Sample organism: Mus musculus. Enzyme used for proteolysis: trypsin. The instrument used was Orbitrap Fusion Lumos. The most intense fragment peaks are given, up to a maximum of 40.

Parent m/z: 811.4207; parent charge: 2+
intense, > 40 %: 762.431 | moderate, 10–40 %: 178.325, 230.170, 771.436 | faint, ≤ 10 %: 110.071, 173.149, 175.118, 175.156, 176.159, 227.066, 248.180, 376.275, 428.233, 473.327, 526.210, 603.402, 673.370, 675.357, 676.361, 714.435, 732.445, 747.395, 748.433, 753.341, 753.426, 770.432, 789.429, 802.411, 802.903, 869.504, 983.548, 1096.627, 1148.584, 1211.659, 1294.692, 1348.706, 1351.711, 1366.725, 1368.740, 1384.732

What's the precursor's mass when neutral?
(m/z − 1.00728) × 2 = 1620.827 Da.

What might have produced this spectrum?
#1 (+229.16)-T(+79.97)DLNHENLK(+229.16) (99%)

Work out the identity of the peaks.
376.275 is y1, 603.402 is y3, 732.445 is y4, 869.504 is y5, 983.548 is y6, 1096.627 is y7, 1211.659 is y8, 526.210 is b2, 753.341 is b4, 714.435 is y4-H2O, 428.233 is b2-H3PO4, 1148.584 is b8-H3PO4, 762.431 is precursor-H3PO4++, 802.411 is precursor-H2O++, 802.903 is precursor-NH3++, 110.071 is immonium H, 230.170 is intact tag

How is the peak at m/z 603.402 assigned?
m/z 603.402 represents y3, namely the last 3 residues (NLK), charge 1+.

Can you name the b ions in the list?
b2 and b4.

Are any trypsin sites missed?
It has none.